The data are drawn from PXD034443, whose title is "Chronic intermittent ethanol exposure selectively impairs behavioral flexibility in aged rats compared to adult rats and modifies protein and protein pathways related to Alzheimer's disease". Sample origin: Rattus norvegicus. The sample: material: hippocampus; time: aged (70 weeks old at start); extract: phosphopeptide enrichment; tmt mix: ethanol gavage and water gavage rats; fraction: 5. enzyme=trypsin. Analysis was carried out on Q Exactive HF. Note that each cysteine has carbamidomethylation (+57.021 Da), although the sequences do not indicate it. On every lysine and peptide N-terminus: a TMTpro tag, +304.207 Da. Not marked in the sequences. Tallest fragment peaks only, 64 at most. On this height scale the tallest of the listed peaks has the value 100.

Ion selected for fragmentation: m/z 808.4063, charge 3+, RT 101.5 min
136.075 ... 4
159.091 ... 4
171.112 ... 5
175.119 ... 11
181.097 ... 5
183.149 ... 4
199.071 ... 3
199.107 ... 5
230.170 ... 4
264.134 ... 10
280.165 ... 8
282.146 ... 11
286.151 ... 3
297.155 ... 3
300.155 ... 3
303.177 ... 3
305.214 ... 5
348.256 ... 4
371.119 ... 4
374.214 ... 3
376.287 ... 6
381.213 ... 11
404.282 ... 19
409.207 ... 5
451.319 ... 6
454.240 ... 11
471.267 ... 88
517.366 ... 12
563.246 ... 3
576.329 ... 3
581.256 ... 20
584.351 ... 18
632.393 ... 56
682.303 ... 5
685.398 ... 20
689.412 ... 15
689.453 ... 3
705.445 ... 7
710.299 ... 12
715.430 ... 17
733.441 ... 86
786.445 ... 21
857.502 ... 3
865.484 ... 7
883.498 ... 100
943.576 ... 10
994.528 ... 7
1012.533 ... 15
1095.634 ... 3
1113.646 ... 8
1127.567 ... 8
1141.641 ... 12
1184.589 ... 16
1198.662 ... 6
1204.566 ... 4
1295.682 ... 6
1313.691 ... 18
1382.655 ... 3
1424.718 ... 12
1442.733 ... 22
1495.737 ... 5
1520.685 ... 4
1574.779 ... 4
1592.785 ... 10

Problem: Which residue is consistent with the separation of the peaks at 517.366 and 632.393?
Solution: The peaks are 115.027 apart, matching aspartate (D) with residue mass 115.027.

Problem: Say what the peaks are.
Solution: y1 +R 175.119 | y2 +Q 303.177 | y3 +A 374.214 | y4 +P 471.267 | y5 +L 584.351 | y6 +T 685.398 | y7 +T 786.445 | y8 +P 883.498 | y9 +E 1012.533 | y10 +D 1127.567 | y11 +G 1184.589 | b1 +V 404.282 | b2 +L 517.366 | b3 +D 632.393 | b4 +T 733.441 | b6 +PL 943.576 | y2-NH3 286.151 | y4-NH3 454.240 | y8-H2O 865.484 | y9-H2O 994.528 | y13-H3PO4 1382.655 | y14-H3PO4 1495.737 | y15-H3PO4 1592.785 | b4-H2O 715.430 | b8-H3PO4 1141.641 | b9-H3PO4 1198.662 | b10-H3PO4 1313.691 | b11-H3PO4 1442.733 | a1 376.287 | a4 705.445 | int(TP-CO) 171.112 | int(TP-H2O) 181.097 | int(TP) 199.107 | int(PTT-H2O) 282.146 | int(PAQ) 297.155 | int(PTT) 300.155 | cleaved tag 305.214

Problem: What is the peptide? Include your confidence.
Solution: VLDTPLS(ph)EGDEPTTLPAQR
Confidence in the match: high, 99%

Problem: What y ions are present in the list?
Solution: y1, y2, y3, y4, y5, y6, y7, y8, y9, y10 and y11.

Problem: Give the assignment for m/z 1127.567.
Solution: The peak at m/z 1127.567 is the ion y10, which here means the last 10 residues (DEPTTLPAQR), charge 1+.

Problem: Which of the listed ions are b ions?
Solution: b1, b2, b3, b4 and b6.

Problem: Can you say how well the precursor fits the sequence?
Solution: From the calculated m/z, 808.4057, an error of +0.7 ppm follows.